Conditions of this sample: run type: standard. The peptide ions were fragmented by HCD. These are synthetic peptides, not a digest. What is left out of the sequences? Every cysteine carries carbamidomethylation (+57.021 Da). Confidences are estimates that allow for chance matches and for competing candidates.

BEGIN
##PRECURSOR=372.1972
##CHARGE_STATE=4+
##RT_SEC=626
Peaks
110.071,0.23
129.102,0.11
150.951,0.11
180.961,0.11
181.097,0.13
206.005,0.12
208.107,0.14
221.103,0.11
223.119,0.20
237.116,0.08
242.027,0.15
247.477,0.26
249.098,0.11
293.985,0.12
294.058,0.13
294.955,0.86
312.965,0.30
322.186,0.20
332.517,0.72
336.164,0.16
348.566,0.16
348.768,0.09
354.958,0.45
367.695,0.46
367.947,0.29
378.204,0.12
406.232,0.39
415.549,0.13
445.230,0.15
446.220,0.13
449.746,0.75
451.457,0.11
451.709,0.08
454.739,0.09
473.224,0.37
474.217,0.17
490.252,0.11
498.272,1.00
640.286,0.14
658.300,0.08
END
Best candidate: QPQHPSAPASGRPR [probable, 90%]
PTMs: none | Calculated monoisotopic mass: 1484.7597 Da | Cleavages seen: 6 of 13 | Residues whose order the peaks leave open: Q1-Q3, A9-R14
What each peak is: 110.071 = imm(H); 208.107 = b2-H2O; 237.116 = b4-H2O²⁺; 247.477 = y7³⁺; 322.186 = y6²⁺; 332.517 = y10³⁺; 336.164 = b3-H2O; 367.695 = p-H2O⁴⁺; 367.947 = p-H2O⁴⁺ M+1; 378.204 = y11³⁺; 406.232 = y8²⁺; 449.746 = y9²⁺; 473.224 = b4-H2O; 498.272 = y10²⁺; 658.300 = b6-NH3